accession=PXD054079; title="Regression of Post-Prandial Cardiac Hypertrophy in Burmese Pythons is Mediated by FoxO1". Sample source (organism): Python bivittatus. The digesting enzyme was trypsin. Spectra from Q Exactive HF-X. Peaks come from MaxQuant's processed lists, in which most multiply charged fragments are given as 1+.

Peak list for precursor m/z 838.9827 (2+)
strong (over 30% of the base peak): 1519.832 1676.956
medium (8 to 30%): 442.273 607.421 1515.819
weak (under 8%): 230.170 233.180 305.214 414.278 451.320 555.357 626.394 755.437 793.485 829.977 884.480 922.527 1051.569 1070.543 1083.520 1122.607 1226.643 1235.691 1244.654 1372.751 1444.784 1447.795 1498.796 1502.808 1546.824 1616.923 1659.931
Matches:
- [+304.2071]-HIAEEADRK[+304.2071] (99%)
Formula: C60[13C]14H123N17[15N]4O22; Monoisotopic mass: 1675.9503 Da; Matched intensity: 61%; Bond coverage: 7 of 8; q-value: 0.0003; Precursor neutral mass: 1675.951 Da
Fragment annotation: [(451.320, "y1 +K[+304.2071]"), (607.421, "y2 +R"), (793.485, "y4 +AD"), (922.527, "y5 +E"), (1051.569, "y6 +E"), (1122.607, "y7 +A"), (1235.691, "y8 +I"), (442.273, "b1 +[+304.2071]-H"), (555.357, "b2 +I"), (626.394, "b3 +A"), (755.437, "b4 +E"), (884.480, "b5 +E"), (1070.543, "b7 +AD"), (1226.643, "b8 +R"), (414.278, "a1"), (829.977, "prec-18^2"), (1676.956, "prec"), (305.214, "cleaved tag")]